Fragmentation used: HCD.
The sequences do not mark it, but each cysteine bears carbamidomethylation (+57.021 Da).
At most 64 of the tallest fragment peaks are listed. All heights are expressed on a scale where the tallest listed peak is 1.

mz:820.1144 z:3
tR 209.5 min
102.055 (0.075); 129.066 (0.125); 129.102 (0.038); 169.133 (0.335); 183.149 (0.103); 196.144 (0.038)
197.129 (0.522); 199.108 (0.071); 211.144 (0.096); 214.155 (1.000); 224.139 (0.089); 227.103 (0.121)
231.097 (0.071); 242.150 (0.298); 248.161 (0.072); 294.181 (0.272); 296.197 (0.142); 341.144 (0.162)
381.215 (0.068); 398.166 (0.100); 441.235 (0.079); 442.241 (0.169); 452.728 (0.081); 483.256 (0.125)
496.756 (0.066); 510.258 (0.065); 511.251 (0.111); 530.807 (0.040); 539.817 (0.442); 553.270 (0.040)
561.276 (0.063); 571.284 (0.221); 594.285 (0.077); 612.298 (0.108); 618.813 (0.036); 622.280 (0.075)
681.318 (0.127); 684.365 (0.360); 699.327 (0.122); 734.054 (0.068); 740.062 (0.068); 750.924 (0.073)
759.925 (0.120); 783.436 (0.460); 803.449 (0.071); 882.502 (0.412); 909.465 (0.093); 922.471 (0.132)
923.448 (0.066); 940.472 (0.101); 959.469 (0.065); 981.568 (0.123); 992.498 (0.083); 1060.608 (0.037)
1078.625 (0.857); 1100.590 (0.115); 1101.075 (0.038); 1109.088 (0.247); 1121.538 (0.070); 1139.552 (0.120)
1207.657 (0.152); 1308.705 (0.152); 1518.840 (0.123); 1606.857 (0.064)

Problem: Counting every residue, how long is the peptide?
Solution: A total of 23 residues.

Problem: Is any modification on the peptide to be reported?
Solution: No modification to report.

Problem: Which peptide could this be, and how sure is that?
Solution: QIPENGLTSPLTEPVVVLEGHTK
Chance of being right: 99%

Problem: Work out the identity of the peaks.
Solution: 248.161: y2 | 442.241: y4 | 571.284: y5 | 684.365: y6 | 783.436: y7 | 882.502: y8 | 981.568: y9 | 1078.625: y10 | 539.817: y10²⁺ | 1207.657: y11 | 1308.705: y12 | 1518.840: y14 | 759.925: y14²⁺ | 803.449: y15²⁺ | 1109.088: y21²⁺ | 242.150: b2 | 940.472: b9 | 129.102: y1-H2O | 553.270: y5-H2O | 1060.608: y10-H2O | 530.807: y10-H2O²⁺ | 750.924: y14-H2O²⁺ | 1100.590: y21-NH3²⁺ | 224.139: b2-H2O | 622.280: b6-NH3 | 922.471: b9-H2O | 923.448: b9-NH3 | 214.155: a2 | 169.133: internal PV-CO | 183.149: internal IP-CO | 197.129: internal PV | 199.108: internal PE-CO | 211.144: internal IP | 227.103: internal PE | 231.097: internal TE | 296.197: internal PVV | 341.144: internal PEN | 398.166: internal PENG | 441.235: internal PLTE | 511.251: internal PENGL | 612.298: internal PENGLT | 102.055: immonium E

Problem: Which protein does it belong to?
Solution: Coronin-1B (CORO1B, Q9BR76), residues 111 to 133.

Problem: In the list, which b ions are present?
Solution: b2 and b9.

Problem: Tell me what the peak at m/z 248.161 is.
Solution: That's y2 at m/z 248.161, in other words the last 2 residues (TK), charge 1+.